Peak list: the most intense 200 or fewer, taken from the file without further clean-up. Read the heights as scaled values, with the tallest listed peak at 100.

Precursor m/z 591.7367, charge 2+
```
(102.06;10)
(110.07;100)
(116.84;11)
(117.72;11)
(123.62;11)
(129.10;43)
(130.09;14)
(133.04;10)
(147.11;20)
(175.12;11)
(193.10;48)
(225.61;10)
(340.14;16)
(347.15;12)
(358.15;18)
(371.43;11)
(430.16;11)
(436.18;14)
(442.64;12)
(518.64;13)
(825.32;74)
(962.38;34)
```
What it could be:
1. GYHC(cam)TQC(cam)EK - 0.99
Chemical formula: C47H71N15O17S2
Theoretical neutral mass: 1181.4594 Da
Precursor error: -0.4 ppm
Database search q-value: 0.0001
Species: Homo sapiens
Neutral mass: 1181.459 Da
Ion assignments: 102.06: Imm-E, 110.07: Imm-H, 129.10: y1-H2O+, 130.09: y1-NH3+, 133.04: Imm-C(cam), 147.11: y1+, 193.10: a2+, 340.14: b3-H2O+, 358.15: b3+, 436.18: y3+, 825.32: y6+, 962.38: y7+

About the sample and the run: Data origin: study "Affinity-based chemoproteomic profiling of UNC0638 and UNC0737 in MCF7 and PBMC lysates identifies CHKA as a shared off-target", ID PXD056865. The sample was sourced from Homo sapiens. Conditions of this sample: strain: peripheral blood mononuclear cells; material: whole cell lysate; extract: affinity pull-down on immobilised UNC0965 (biotinylated UNC0638). The enzyme used for digestion was trypsin. Recorded on Q Exactive. Fragment peaks have been charge-reduced to 1+ wherever their charge could be determined.